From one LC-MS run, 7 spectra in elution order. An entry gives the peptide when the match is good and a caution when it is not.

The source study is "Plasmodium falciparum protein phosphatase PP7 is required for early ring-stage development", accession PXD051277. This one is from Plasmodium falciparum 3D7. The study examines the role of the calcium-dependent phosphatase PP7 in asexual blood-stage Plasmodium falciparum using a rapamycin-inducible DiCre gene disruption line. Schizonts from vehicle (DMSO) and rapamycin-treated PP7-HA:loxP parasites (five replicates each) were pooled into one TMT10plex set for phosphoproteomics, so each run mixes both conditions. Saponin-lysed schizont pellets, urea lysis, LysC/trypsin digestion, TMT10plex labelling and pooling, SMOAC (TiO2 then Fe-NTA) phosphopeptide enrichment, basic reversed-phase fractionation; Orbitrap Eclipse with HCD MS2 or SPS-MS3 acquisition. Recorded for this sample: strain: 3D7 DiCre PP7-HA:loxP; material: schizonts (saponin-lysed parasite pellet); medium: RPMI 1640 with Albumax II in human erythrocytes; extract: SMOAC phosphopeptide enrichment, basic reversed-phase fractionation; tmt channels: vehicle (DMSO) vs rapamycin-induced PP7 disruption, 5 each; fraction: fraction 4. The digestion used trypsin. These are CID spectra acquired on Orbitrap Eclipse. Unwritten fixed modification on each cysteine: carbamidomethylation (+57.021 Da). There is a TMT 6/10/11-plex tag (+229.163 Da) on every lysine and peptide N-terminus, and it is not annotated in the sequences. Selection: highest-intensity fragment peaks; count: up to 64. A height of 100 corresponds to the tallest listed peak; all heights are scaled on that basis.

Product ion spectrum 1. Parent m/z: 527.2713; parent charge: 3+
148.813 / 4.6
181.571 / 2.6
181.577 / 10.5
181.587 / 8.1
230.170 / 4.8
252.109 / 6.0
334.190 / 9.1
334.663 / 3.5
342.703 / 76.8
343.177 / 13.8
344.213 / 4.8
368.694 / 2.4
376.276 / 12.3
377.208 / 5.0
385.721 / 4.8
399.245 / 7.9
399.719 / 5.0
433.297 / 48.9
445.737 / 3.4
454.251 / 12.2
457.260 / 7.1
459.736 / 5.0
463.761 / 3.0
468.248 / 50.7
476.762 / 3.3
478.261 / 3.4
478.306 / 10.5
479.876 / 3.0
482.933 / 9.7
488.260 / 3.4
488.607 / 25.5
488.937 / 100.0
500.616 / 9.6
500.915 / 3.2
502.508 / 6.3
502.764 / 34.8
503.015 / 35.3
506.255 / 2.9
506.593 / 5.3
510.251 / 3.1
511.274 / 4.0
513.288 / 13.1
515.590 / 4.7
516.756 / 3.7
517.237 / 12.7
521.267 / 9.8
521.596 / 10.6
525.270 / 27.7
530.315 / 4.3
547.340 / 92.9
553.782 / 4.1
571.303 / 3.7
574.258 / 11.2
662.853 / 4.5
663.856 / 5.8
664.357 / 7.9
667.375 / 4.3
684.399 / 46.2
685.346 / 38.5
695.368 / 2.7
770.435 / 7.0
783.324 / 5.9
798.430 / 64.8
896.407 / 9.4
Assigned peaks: [(376.276, "y1 +K"), (433.297, "y2 +G"), (547.340, "y3 +N"), (684.399, "y4 +H"), (342.703, "y4^2"), (399.245, "y5^2 +I"), (513.288, "y7^2 +NN"), (783.324, "b5"), (896.407, "b6 +I"), (517.237, "b7^2 +H"), (574.258, "b8^2 +N"), (530.315, "y3-NH3"), (667.375, "y4-NH3"), (334.190, "y4-NH3^2"), (457.260, "b3-H3PO4"), (571.303, "b4-H3PO4"), (685.346, "b5-H3PO4"), (798.430, "b6-H3PO4"), (468.248, "b7-H3PO4^2"), (525.270, "b8-H3PO4^2"), (553.782, "b9-H3PO4^2"), (521.267, "precursor-H2O^3"), (521.596, "precursor-NH3^3"), (252.109, "int HN"), (230.170, "intact tag")]
Sequence: S[+79.9663]ASNNIHNGK [75%]; alternatively SAS[+79.9663]NNIHNGK [25%]
The doubt is over which residue is modified.

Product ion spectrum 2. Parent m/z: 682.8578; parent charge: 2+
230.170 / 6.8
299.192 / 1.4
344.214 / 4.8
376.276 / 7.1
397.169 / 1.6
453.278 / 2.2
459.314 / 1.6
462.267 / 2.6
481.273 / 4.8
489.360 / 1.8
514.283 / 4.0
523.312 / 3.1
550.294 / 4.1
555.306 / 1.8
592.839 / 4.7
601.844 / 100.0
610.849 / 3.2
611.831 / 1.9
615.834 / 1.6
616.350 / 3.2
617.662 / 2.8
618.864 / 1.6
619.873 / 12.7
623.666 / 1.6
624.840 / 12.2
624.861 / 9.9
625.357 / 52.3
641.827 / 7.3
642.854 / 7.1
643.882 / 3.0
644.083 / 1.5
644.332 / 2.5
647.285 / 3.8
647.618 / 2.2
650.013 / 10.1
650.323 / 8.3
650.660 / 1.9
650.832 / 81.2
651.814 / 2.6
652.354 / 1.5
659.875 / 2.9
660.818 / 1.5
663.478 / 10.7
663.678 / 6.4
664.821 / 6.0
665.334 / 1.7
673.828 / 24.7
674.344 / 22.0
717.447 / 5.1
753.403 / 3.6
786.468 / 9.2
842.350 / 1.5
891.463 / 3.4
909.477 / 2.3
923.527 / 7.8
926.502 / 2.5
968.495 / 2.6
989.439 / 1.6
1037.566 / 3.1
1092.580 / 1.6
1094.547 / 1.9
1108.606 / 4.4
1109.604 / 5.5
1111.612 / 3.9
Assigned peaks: [(376.276, "y1 +K"), (489.360, "y2 +I"), (717.447, "y4 +NN"), (344.214, "b1 +N"), (481.273, "b2 +H"), (989.439, "b6"), (786.468, "y5-H3PO4"), (923.527, "y6-H3PO4"), (462.267, "y6-H3PO4^2"), (550.294, "b3-H3PO4"), (891.463, "b6-H3PO4"), (453.278, "a2"), (674.344, "precursor-NH3^2"), (230.170, "intact tag")]
Sequence: NHS[+79.9663]NNIK [85%]; alternatively NHS[+79.9663]NNLK [5%]
I/L variants: identical fragment masses.

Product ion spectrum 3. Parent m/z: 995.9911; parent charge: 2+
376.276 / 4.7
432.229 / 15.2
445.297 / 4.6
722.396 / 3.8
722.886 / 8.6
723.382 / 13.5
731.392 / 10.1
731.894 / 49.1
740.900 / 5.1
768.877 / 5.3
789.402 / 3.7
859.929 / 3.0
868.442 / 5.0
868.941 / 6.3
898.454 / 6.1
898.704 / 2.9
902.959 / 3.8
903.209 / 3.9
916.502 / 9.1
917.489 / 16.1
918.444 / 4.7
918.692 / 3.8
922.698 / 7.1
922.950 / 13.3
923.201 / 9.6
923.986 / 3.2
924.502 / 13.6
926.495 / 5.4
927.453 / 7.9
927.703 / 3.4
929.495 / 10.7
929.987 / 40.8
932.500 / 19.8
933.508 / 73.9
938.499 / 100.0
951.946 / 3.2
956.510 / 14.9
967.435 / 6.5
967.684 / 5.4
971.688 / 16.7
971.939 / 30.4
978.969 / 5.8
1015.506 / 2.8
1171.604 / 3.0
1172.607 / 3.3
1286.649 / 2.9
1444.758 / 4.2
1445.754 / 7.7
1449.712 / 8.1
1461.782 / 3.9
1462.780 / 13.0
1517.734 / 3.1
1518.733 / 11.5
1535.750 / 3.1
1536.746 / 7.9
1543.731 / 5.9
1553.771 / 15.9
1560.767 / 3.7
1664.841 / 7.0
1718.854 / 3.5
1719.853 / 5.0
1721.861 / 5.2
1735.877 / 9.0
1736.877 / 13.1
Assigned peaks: [(376.276, "y1 +K"), (432.229, "b2 +SD"), (1015.506, "b7"), (1171.604, "b8 +R"), (445.297, "y2-H3PO4"), (722.396, "y4-H3PO4"), (1461.782, "y10-H3PO4"), (731.392, "y10-H3PO4^2"), (1517.734, "b11-H3PO4"), (1172.607, "b8 isotope")]
Sequence: SDQNNNIRNYS[+79.9663]K [90%]

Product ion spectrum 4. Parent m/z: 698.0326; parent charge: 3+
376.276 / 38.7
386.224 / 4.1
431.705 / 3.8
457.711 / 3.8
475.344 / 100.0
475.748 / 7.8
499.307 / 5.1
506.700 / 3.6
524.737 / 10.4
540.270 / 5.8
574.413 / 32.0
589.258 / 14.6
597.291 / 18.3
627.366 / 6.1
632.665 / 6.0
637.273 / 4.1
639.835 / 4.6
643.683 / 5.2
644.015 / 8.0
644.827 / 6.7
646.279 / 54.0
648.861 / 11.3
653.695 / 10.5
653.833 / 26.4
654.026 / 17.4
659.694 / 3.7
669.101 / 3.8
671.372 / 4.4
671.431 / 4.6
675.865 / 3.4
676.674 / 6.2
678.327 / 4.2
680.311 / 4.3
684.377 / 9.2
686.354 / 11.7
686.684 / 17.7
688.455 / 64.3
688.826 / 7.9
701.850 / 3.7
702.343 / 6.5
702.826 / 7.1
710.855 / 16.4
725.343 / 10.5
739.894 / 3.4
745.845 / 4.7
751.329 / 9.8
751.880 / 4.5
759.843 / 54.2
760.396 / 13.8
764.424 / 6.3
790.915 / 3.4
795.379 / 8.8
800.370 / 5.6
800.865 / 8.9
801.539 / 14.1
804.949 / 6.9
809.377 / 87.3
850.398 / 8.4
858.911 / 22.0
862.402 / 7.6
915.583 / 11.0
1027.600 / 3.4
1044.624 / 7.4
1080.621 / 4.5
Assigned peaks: [(376.276, "y1 +K"), (475.344, "y2 +V"), (574.413, "y3 +V"), (688.455, "y4 +N"), (801.539, "y5 +L"), (915.583, "y6 +N"), (1044.624, "y7 +E"), (684.377, "y10^2 +HGE"), (804.949, "y12^2 +IQ"), (725.343, "b4"), (862.402, "b5 +H"), (431.705, "b5^2"), (524.737, "b7^2 +GE"), (589.258, "b8^2 +E"), (646.279, "b9^2 +N"), (702.826, "b10^2 +L"), (759.843, "b11^2 +N"), (809.377, "b12^2 +V"), (858.911, "b13^2 +V"), (671.431, "y4-NH3"), (1027.600, "y7-NH3"), (675.865, "y10-NH3^2"), (739.894, "y11-NH3^2"), (386.224, "b2-H3PO4"), (499.307, "b3-H3PO4"), (627.366, "b4-H3PO4"), (764.424, "b5-H3PO4"), (475.748, "b7-H3PO4^2"), (540.270, "b8-H3PO4^2"), (637.273, "b9-H2O^2"), (653.833, "b10-H3PO4^2"), (710.855, "b11-H3PO4^2"), (751.329, "b11-NH3^2"), (760.396, "b12-H3PO4^2"), (800.370, "b12-H2O^2"), (800.865, "b12-NH3^2"), (850.398, "b13-NH3^2")]
Sequence: S[+79.9663]SIQHGEENLNVVK [65%]; alternatively SS[+79.9663]IQHGEENLNVVK [35%]
The doubt is over which residue is modified.

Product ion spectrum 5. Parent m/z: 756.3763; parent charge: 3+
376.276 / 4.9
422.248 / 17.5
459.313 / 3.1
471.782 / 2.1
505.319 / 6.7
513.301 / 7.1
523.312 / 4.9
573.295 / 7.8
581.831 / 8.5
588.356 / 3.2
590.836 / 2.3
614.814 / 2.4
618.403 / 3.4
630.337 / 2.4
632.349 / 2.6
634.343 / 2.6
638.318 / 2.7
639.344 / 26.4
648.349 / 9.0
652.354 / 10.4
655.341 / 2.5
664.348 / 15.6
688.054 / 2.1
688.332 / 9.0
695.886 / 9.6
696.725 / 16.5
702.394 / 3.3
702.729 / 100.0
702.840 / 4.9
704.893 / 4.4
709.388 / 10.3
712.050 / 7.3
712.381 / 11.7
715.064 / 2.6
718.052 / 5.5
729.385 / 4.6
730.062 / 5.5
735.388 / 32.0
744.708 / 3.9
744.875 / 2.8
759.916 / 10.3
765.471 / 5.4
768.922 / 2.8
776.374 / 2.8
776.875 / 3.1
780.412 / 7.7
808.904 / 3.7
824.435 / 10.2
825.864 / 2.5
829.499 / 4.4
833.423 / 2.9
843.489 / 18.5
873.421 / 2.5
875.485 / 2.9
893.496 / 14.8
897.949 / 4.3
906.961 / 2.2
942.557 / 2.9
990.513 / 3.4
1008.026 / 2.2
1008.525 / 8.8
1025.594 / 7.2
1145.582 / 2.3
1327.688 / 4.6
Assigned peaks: [(376.276, "y1 +K"), (505.319, "y2 +E"), (618.403, "y3 +I"), (765.471, "y4 +F"), (638.318, "b10-H3PO4^2"), (702.840, "b11-H3PO4^2"), (776.374, "b12-H3PO4^2"), (776.875, "b12-H3PO4^2 isotope")]
Sequence: INSNGPHT[+79.9663]NEEFIEK [75%]; alternatively INS[+79.9663]NGPHTNEEFIEK [15%]
The doubt is over which residue is modified.

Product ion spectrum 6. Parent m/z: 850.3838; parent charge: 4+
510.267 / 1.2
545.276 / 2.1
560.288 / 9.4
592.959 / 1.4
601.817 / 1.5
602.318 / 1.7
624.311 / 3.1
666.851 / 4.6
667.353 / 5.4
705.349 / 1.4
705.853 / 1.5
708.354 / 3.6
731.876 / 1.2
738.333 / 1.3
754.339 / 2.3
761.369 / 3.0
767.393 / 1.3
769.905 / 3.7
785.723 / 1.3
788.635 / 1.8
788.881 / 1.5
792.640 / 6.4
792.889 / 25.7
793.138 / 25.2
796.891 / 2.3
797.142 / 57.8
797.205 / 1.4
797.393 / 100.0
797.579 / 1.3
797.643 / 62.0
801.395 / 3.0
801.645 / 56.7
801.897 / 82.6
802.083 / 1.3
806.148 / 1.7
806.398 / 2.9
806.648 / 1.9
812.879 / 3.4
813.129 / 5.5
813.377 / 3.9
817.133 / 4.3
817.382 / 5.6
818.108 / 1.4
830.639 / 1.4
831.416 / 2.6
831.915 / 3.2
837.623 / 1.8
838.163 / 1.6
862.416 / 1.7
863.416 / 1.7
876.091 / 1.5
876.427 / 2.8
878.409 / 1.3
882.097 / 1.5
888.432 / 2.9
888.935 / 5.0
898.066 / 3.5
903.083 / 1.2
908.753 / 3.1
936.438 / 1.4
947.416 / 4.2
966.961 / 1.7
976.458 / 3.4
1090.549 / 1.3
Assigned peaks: [(510.267, "y4"), (624.311, "y5 +N"), (761.369, "y6 +H"), (862.416, "y7 +T"), (976.458, "y8 +N"), (545.276, "y9^2 +L"), (601.817, "y10^2 +L"), (560.288, "b3 +TND"), (666.851, "b7^2"), (831.416, "b10^2 +EAE"), (888.432, "b11^2 +N"), (602.318, "y10^2 isotope"), (667.353, "b7^2 isotope"), (831.915, "b10^2 isotope"), (863.416, "y7 isotope"), (888.935, "b11^2 isotope")]
Sequence: TNDHKYDEAENSS[+79.9663]S[+79.9663]LLNTHNFTSR [35%]; alternatively TNDHKYDEAENS[+79.9663]SS[+79.9663]LLNTHNFTSR [30%]; alternatively TNDHKYDEAENS[+79.9663]S[+79.9663]SLLNTHNFTSR [25%]
The doubt is over which residue is modified.

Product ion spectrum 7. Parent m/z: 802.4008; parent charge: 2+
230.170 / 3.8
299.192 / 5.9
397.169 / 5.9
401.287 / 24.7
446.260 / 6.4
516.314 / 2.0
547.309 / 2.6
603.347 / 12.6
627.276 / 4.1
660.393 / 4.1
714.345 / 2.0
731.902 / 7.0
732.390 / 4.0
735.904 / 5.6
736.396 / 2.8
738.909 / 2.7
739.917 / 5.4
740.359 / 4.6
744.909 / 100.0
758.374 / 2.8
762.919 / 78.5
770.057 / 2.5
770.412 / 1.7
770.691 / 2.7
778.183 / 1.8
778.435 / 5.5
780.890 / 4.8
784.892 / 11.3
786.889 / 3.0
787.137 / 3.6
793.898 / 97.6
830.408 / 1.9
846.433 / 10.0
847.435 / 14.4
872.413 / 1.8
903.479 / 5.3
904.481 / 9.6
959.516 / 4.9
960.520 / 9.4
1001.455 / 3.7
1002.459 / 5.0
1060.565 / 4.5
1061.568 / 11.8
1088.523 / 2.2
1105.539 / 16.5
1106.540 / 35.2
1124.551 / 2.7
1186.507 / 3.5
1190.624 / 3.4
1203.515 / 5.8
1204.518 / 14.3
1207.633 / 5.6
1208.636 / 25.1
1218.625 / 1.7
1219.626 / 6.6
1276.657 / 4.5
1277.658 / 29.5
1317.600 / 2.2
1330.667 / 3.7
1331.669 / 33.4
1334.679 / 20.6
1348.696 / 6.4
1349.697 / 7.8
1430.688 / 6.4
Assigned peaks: [(401.287, "y3 +LLR"), (516.314, "y4 +D"), (603.347, "y5 +S"), (732.390, "y6 +E"), (846.433, "y7 +N"), (959.516, "y8 +I"), (1060.565, "y9 +T"), (1207.633, "y10 +F"), (397.169, "b1 +S[+79.9663]"), (758.374, "b4 +FTI"), (872.413, "b5 +N"), (1001.455, "b6 +E"), (1203.515, "b8 +SD"), (446.260, "b2-H3PO4"), (547.309, "b3-H3PO4"), (627.276, "b3-H2O"), (660.393, "b4-H3PO4"), (740.359, "b4-H2O"), (903.479, "b6-H3PO4"), (1105.539, "b8-H3PO4"), (1218.625, "b9-H3PO4"), (230.170, "intact tag")]
Sequence: S[+79.9663]FTINESDLLR [99%]